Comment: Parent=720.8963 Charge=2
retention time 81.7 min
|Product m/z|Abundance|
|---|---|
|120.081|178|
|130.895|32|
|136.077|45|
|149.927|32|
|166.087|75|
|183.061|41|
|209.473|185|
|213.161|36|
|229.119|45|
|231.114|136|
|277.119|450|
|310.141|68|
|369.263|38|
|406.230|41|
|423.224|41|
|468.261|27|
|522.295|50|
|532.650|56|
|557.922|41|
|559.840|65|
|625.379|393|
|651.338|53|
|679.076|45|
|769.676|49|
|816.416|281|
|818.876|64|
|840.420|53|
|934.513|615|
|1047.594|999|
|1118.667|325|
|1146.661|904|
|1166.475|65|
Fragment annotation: [(1047.594, "b9"), (1146.661, "b10"), (934.513, "b8"), (277.119, "y2-H2O"), (625.379, "b5"), (1118.667, "a10"), (816.416, "y7"), (120.081, "immonium F"), (166.087, "y1"), (310.141, "internal-PPD"), (651.338, "internal-PPDLVE"), (522.295, "internal-PPDLV"), (229.119, "internal-DL"), (423.224, "internal-PPDL"), (369.263, "b3"), (213.161, "b2")]
Proposed peptide: VLRQQPPDLVEF (secure)
PTMs: none; Matched intensity: 82%; Backbone bonds with an ion: 7 of 11; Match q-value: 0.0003; Measured neutral mass: 1439.778 Da; Residues whose order the peaks leave open: V1-L2, P6-D8

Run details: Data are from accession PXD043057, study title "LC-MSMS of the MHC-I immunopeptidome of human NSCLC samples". organism=Homo sapiens. The sample: material: lung tumor tissue; clinical group: non-small cell lung carcinoma; extract: MHC class I immunoprecipitation (W6/32), eluted peptides. The experiment did not involve protease digestion of the sample. The instrument was orbitrap.